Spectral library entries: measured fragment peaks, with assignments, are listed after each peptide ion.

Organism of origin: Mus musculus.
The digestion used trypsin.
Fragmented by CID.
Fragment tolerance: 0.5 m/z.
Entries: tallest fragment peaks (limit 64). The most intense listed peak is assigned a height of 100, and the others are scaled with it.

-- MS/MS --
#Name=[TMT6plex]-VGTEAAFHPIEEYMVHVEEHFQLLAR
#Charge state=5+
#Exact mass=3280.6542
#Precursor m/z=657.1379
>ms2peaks
952.51	10 <b15++>,
905.44	22 <b7>,
903.50	13,
902.86	12 <b14++>,
846.04	46 <b20+++>,
844.33	10,
838.11	15,
837.30	13,
836.55	12,
804.83	7 <y13++>,
800.22	17,
799.53	7,
798.08	10,
797.42	15,
796.35	7,
784.78	8,
769.16	80,
760.17	7,
758.08	14,
757.11	18,
756.21	17,
747.67	100 <y6 or y18+++>,
741.89	8,
739.40	8 <y12++>,
731.68	7,
715.41	9,
712.66	11,
703.96	12,
703.33	16,
689.91	26,
682.53	15,
681.42	7,
671.24	14,
667.34	8,
651.23	18,
650.36	10,
646.57	12,
644.23	41,
642.58	8,
641.79	7,
640.34	7,
639.33	10,
636.18	10,
634.36	12,
631.57	7,
628.57	8,
627.81	11,
626.61	9,
622.03	14,
621.12	8,
600.39	20 <y5>,
595.11	11,
591.98	6,
591.33	18,
522.68	7,
521.85	25 <b8++>,
507.97	7,
507.32	9,
473.38	7,
460.43	22,
434.19	10,
433.31	52,
376.29	13,
366.18	7
Reliability: 0.99